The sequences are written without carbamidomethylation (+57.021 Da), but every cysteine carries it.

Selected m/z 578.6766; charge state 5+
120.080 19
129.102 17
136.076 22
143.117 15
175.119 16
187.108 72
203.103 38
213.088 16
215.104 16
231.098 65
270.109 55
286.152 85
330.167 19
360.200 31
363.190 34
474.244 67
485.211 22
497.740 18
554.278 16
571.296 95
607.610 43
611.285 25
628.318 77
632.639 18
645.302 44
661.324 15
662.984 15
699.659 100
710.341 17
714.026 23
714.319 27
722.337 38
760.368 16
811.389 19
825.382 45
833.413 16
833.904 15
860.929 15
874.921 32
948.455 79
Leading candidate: TEVVCKQCEAHLGHVFPDGPGPNGQR (probable)
Mods: only the fixed ones | Chemical formula: C122H189N39O39S2 | Calculated mass: 2888.3446 Da | Error: +0.7 ppm | Intensity explained: 61% | Source protein: Methionine-R-sulfoxide reductase B2, mitochondrial (MSRB2, Q9Y3D2) | Position in protein: 142-167 | Precursor neutral mass: 2888.347 Da | Stretches of unproven order: T1-E2, V4-H14, P17-G19, G24-Q25
Explained peaks:
120.080: imm(F)
175.119: y1
203.103: a2
213.088: b2-H2O
231.098: b2
270.109: int PDG
286.152: y5^2+
330.167: b3
360.200: y3
363.190: y7^2+
474.244: y4
497.740: y10^2+
571.296: y5
611.285: y6-NH3
628.318: y6
632.639: b16^3+
722.337: b19^3+
825.382: b14^2+
874.921: b15^2+
948.455: b16^2+

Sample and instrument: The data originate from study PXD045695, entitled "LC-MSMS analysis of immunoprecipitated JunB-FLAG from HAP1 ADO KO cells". The origin of the sample is Homo sapiens. Conditions of this sample: strain: HAP1; material: cells; genotype: ADO knockout, transfected with JUNB-FLAG plasmid; health: chronic myelogenous leukemia derived cell line; treatment: non-targeting control siRNA; dose: 25 nM siRNA; medium: IMDM; extract: JUNB-FLAG immunoprecipitation (Flag-Trap), Arg-C digest. Mass spectrometer: Orbitrap Eclipse. Fragmentation method: HCD.